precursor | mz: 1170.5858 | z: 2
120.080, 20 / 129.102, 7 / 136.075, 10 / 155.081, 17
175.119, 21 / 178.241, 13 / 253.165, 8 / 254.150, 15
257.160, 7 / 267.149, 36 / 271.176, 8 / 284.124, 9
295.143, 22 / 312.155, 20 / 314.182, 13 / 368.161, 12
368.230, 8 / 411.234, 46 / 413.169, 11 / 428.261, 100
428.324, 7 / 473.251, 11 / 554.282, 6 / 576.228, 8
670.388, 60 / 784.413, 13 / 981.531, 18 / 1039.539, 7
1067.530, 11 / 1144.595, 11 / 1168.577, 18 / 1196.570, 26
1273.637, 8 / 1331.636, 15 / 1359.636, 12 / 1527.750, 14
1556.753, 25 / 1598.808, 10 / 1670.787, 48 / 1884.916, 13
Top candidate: FFYGLRPGEEYPVDLEPGVR [good, 90%]
Molecular formula: C110H158N26O31 | Calculated mass: 2339.1586 Da | Mass error: -0.7 ppm | Matched intensity: 87% | Backbone bonds with an ion: 8 of 19 | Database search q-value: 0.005 | Taxon: Actinosynnema pretiosum | Peptide ends: one end was not made by the enzyme | Order not fixed by the main ion series: Y3-R6, P7-E9, P12-D14, L15-E16, P17-V19
Fragment assignments: 175.119: y1 +R | 428.261: y4 +PGV | 670.388: y6 +LE | 981.531: y9 +PVD | 1144.595: y10 +Y | 1273.637: y11 +E | 1556.753: y14 +PGE | 295.143: b2 +FF | 784.413: b6 | 1067.530: b9 +PGE | 1196.570: b10 +E | 1359.636: b11 +Y | 1670.787: b14 +PVD | 257.160: y2-NH3 | 314.182: y3-NH3 | 411.234: y4-NH3 | 267.149: a2 | 1039.539: a9 | 1168.577: a10 | 1331.636: a11 | 155.081: int(PG) | 254.150: int(PGV) | 284.124: int(PGE) | 312.155: int(PVD) | 368.161: int(FYG) | 413.169: int(PGEE) | 554.282: int(PVDLE) | 576.228: int(PGEEY) | 120.080: imm. F | 136.075: imm. Y

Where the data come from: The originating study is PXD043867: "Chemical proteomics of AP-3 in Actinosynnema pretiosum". The sample was sourced from Actinosynnema pretiosum. Sample details: strain: ATCC 31280; material: mycelium cell lysate; genotype: wild type; extract: photoaffinity probe pull-down, streptavidin enrichment; tmt mix: dead-YNE control probe (126) and QG-YNE AP-3 probe (127). Digestion enzyme: trypsin. Peptides were fragmented with HCD and the spectra were recorded on Orbitrap Fusion Lumos.